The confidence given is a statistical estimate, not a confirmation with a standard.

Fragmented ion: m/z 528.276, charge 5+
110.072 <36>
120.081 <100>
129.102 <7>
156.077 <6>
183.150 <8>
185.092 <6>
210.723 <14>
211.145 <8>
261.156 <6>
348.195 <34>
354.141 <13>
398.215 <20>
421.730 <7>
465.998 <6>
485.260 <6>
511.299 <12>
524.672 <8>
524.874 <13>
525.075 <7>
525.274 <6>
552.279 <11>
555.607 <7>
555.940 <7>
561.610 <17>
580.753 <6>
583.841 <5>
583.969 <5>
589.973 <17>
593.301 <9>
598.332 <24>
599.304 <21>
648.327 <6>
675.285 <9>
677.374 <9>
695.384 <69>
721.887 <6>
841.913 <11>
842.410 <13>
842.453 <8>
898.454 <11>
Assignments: 261.156 y2 +NK | 398.215 y3 +H | 511.299 y4 +L | 598.332 y5 +S | 695.384 y6 +P | 348.195 y6(2+) | 842.453 y7 +F | 421.730 y7(2+) | 354.141 b3 +TDH | 675.285 b6 +PSH | 580.753 b10(2+) | 841.913 b15(2+) | 561.610 b15(3+) | 898.454 b16(2+) +L | 599.304 b16(3+) | 648.327 b17(3+) +F | 129.102 y1-H2O | 677.374 y6-H2O | 524.672 precursor-H2O(5+) | 524.874 precursor-NH3(5+) | 183.150 internal-PL-CO | 185.092 internal-PS | 211.145 internal-PL | 110.072 imm. H | 120.081 imm. F | 525.075 precursor-NH3(5+) isotope | 525.274 precursor-NH3(5+) 2nd isotope | 842.410 b15(2+) isotope
First choice: TDHPSHLQEDKPSPLLFPSLHNK, probability 0.90
Share of listed intensity explained: 83%
Bond coverage: 10 of 22
Source protein: Serine/threonine-protein kinase ICK (CILK1, Q9UPZ9)
Protein positions: 358-380
Species: Homo sapiens
Measured neutral mass: 2636.344 Da

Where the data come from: The sample material stems from Homo sapiens. Protein digestion was performed with trypsin. Fragmentation = HCD.